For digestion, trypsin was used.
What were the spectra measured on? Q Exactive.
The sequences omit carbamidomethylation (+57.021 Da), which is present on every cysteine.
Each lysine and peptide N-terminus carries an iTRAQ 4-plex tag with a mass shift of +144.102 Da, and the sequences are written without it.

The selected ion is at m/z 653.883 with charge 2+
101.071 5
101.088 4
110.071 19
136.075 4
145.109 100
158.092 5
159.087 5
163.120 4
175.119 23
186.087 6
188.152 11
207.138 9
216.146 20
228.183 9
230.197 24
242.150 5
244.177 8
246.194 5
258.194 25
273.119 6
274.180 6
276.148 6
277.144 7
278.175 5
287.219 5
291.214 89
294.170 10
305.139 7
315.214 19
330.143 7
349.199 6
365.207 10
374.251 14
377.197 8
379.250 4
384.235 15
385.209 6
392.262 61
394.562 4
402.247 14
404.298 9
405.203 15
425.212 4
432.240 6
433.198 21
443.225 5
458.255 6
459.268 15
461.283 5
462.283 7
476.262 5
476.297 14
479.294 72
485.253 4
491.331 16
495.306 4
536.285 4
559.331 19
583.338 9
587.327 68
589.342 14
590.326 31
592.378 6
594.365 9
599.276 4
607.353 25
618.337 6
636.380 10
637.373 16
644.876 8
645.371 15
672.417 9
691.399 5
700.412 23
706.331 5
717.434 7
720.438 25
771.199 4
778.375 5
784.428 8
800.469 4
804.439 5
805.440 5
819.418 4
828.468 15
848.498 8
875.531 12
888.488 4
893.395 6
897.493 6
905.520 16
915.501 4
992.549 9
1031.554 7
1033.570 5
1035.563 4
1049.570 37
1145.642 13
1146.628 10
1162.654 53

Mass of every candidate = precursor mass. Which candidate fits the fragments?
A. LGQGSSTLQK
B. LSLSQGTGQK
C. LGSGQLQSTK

Select C (LGSGQLQSTK).

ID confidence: firm, 99%
What each peak is: 291.214 -> y1 +K; 392.262 -> y2 +T; 479.294 -> y3 +S; 607.353 -> y4 +Q; 720.438 -> y5 +L; 848.498 -> y6 +Q; 905.520 -> y7 +G; 992.549 -> y8 +S; 1049.570 -> y9 +G; 258.194 -> b1 +L; 315.214 -> b2 +G; 402.247 -> b3 +S; 459.268 -> b4 +G; 587.327 -> b5 +Q; 700.412 -> b6 +L; 828.468 -> b7 +Q; 915.501 -> b8 +S; 461.283 -> y3-H2O; 589.342 -> y4-H2O; 590.326 -> y4-NH3; 888.488 -> y7-NH3; 1031.554 -> y9-H2O; 384.235 -> b3-H2O; 897.493 -> b8-H2O; 230.197 -> a1; 287.219 -> a2; 374.251 -> a3; 559.331 -> a5; 672.417 -> a6; 800.469 -> a7; 644.876 -> precursor-H2O²⁺; 645.371 -> precursor-NH3²⁺; 158.092 -> internal GQ-CO; 186.087 -> internal GQ; 242.150 -> internal QL; 273.119 -> internal SGQ; 330.143 -> internal GSGQ; 101.071 -> immonium Q; 145.109 -> cleaved tag